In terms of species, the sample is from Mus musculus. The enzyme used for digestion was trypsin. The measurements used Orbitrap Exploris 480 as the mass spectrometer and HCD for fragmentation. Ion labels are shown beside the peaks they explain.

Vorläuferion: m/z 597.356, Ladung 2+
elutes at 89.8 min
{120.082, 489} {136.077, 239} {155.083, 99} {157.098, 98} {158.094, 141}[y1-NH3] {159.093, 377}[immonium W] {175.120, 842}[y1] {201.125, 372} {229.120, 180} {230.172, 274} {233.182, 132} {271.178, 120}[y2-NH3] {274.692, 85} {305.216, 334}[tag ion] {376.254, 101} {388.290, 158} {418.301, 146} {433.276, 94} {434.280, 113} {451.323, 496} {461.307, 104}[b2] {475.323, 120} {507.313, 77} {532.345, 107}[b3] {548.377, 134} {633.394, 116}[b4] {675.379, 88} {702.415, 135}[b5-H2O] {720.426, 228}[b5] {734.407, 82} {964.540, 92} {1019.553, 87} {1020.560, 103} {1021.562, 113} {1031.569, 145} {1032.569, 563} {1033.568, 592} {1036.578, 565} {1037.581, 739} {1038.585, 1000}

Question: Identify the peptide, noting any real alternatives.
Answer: [TMTpro]-GVATSWLR
Conf.: very high